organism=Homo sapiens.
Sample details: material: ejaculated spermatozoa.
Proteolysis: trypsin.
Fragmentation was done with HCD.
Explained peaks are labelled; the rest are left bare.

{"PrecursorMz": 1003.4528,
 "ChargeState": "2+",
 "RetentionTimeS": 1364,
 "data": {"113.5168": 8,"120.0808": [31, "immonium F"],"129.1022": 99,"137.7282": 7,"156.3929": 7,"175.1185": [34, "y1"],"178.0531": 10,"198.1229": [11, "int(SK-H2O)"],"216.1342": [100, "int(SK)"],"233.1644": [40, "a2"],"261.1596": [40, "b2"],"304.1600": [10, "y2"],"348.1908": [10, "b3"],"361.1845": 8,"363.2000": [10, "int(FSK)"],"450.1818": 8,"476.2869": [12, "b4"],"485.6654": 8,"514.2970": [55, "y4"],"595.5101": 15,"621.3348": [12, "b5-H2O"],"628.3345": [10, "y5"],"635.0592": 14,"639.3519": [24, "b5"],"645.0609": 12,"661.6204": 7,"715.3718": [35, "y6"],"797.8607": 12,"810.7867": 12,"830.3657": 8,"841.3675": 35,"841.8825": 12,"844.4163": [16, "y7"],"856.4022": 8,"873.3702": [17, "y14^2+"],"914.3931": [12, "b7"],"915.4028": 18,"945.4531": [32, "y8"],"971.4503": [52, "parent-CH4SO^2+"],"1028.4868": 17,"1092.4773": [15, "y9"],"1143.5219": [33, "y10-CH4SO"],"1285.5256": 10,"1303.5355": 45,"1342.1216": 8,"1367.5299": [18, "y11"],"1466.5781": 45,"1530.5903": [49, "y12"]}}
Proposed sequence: IFSKYC[+57.0215]DM[+15.9949]TESNPLER, 99%
Modified residues: carbamidomethylation on C6 and oxidation on M8; Calculated monoisotopic mass: 2004.8921 Da; Error: -0.5 ppm; Cleavages seen: 12 of 15; Protein match: Cysteine-rich secretory protein 1 (CRISP1, P54107); Organism: Homo sapiens; Observed mass: 2004.891 Da